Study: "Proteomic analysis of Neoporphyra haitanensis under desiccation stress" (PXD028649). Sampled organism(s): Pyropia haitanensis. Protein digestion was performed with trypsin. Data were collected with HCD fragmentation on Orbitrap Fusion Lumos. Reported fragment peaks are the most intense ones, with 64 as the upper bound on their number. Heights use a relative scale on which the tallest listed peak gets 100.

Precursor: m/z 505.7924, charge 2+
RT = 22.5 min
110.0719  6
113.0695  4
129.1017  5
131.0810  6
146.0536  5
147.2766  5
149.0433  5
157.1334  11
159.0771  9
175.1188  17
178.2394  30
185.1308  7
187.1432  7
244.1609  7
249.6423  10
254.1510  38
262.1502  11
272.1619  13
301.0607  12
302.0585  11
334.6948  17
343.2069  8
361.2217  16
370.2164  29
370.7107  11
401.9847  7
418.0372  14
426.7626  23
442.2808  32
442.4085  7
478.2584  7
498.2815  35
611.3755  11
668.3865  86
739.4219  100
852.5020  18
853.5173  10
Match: GTIAGLHVSR
Chance of being right: 0.99
Modifications: none
Monoisotopic mass: 1009.5669 Da
Cleavages seen: 7 of 9
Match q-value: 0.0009
Precursor neutral mass: 1009.570 Da
Cleavage: one end was not made by the enzyme
Peak identities:
imm(H): 110.0719
a2: 131.0810
internal-IA-CO: 157.1334
b2: 159.0771
y1: 175.1188
internal-IA: 185.1308
b3-H2O: 254.1510
y2: 262.1502
b3: 272.1619
y6^2: 334.6948
y3-H2O: 343.2069
y3: 361.2217
y7^2: 370.2164
y8^2: 426.7626
y4: 498.2815
y6: 668.3865
y7: 739.4219
y8: 852.5020